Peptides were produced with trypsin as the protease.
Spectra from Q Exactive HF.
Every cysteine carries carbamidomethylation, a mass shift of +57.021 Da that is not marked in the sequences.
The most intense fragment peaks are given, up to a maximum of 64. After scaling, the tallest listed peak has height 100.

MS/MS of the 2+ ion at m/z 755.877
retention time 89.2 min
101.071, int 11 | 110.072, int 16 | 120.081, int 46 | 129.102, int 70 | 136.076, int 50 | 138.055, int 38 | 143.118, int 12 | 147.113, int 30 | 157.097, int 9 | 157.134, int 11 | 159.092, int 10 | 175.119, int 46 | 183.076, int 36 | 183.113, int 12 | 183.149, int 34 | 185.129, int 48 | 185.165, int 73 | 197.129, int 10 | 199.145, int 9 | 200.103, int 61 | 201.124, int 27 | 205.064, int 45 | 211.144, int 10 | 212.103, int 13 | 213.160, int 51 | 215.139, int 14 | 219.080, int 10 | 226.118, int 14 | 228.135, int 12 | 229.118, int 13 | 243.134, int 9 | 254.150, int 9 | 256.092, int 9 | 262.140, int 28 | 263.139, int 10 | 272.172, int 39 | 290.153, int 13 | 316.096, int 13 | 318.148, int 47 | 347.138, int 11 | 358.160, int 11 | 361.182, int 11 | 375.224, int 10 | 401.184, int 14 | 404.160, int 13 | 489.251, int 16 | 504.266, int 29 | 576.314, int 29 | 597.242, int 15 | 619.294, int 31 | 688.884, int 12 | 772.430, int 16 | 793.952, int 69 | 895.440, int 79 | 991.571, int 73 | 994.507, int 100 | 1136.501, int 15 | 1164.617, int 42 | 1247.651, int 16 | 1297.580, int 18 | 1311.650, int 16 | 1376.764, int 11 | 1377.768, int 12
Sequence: AQM(+15.99)GIVYIDEIDK
Match probability: 99%
Next best: none found
Elemental formula: C66H107N15O23S; Monoisotopic mass: 1509.7385 Da; Backbone bonds with an ion: 10 of 12; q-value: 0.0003; Stretches of unproven order: A1-Q2, Y7-I8
Peaks accounted for:
ion	m/z
immonium Q	101.07
y1-H2O	129.10
immonium Y	136.08
y1	147.11
b2-NH3	183.08
b2	200.10
y2	262.14
int(M(+15.99)GI)	318.15
b3	347.14
int(IDE)	358.16
y3	375.22
b4	404.16
y4	504.27
y5	619.29
y7	895.44
y8	994.51
y10	1164.62
y11-CH4SO	1247.65
y11	1311.65